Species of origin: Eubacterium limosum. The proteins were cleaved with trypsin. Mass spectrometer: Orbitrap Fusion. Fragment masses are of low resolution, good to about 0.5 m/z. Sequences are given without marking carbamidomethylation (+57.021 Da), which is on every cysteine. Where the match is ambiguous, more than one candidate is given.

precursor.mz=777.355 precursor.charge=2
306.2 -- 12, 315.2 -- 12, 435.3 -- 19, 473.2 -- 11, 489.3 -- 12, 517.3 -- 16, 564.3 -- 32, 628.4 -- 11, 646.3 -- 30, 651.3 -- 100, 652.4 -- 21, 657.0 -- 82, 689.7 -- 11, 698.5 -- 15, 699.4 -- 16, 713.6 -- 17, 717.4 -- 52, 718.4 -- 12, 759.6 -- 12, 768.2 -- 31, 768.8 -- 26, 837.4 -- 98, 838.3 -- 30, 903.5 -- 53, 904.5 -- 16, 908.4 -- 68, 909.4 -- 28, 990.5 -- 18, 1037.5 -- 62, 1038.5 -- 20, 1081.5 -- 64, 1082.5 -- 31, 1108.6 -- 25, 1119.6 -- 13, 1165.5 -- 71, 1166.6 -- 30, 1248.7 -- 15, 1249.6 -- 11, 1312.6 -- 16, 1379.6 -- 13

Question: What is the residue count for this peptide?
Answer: It has 14 residues.

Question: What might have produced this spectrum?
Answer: AGIFGAEAWSEEMR (0.99)

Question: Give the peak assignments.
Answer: y2 306.2, y3 435.3, a6 489.3, b6 517.3, y4 564.3, b7-H2O 628.4, b7 646.3, y5 651.3, y5 iso1 652.4, y11^2 657.0, b8-H2O 699.4, y12^2 713.6, b8 717.4, b8 iso1 718.4, prec-H2O^2 768.2, y6 837.4, y6 iso1 838.3, b9 903.5, b9 iso1 904.5, y7 908.4, y7 iso1 909.4, b10 990.5, y8 1037.5, y8 iso1 1038.5, y9 1108.6, b11 1119.6, y10 1165.5, y10 iso1 1166.6, b12 1248.7, b12 iso1 1249.6, y11 1312.6, b13 1379.6